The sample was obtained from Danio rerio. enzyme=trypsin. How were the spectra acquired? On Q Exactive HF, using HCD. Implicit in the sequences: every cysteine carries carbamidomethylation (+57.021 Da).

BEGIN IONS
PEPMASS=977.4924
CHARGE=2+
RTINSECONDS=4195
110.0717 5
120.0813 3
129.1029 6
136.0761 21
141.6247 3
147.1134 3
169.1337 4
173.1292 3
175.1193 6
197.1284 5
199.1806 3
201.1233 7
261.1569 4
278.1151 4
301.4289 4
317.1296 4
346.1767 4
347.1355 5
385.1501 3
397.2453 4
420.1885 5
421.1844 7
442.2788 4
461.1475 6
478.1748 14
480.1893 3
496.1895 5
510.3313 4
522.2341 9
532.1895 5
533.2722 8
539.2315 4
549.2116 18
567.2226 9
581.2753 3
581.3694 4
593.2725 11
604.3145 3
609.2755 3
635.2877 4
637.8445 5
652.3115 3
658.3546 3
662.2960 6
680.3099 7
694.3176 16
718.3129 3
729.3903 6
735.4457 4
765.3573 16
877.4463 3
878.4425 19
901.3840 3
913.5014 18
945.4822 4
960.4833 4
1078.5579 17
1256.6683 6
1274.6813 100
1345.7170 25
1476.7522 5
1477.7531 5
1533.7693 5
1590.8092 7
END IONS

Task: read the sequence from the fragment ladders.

The 2+ precursor at m/z 977.4924 corresponds to a neutral mass of 1952.970 Da.

The y series goes from the C-terminus, and its starting value is water plus a proton (19.018):
y1 147.1134: +128.0956 = K
y2 261.1569: +114.0435 = N
y3 421.1844: +160.0275 = C(+57.02)
y4 522.2341: +101.0497 = T
y5 593.2725: +71.0384 = A
y6 694.3176: +101.0451 = T
y7 765.3573: +71.0397 = A
y8 878.4425: +113.0852 = L/I
y10 1078.5579: +200.1154 = a gap consistent with L/I + S, or T + V
y12 1274.6813: +196.1234 = a gap consistent with P + V
y13 1345.7170: +71.0357 = A
y14 1476.7522: +131.0352 = M
y ion 1590.8092: +114.0570 = a mass that would fit N, or G + G
Remaining mass between the last y ion and MH+: 363.17 = a stretch of undetermined residues

b series, read from the N-terminus, starting from a proton (1.007):
b2 201.1233: +200.1160 = a gap consistent with L/I + S, or T + V
b ion 609.2755: +408.1522 = a stretch of undetermined residues
b ion 680.3099: +71.0344 = A

b 201.1233 plus y 1590.8092 differs from the neutral mass plus two protons by 163.05 = Y

These singly charged ions give only part of the sequence: <gap 200.1160>Y<gap 114.0570>MA<gap 196.1234><gap 200.1154>LATATCNK. Leu and Ile weigh the same, so both are written L.

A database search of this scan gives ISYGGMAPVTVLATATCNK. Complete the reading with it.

200.1160: IS, 200.116 by calculation
114.0570: GG, 114.043 by calculation
196.1234: PV, 196.121 by calculation
200.1154: TV, 200.116 by calculation
The whole peptide comes to 1952.970 Da, against 1952.970 measured.

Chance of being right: 0.99
Fragment assignments:
mz,ion
129.1029,y1-H2O
136.0761,imm(Y)
147.1134,y1
169.1337,int PV-CO
173.1292,a2
197.1284,int PV
201.1233,b2
261.1569,y2
278.1151,int YGG
317.1296,int GGMA
346.1767,b3-H2O
397.2453,int PVTV
421.1844,y3
510.3313,int PVTVL
522.2341,y4
581.2753,a6
581.3694,int PVTVLA
593.2725,y5
609.2755,b6
637.8445,y12^2+
652.3115,a7
662.2960,b7-H2O
680.3099,b7
694.3176,y6
765.3573,y7
877.4463,y17^2+
878.4425,y8
960.4833,y9-NH3
1078.5579,y10
1256.6683,y12-H2O
1274.6813,y12
1345.7170,y13
1476.7522,y14
1477.7531,y14 13C
1590.8092,y16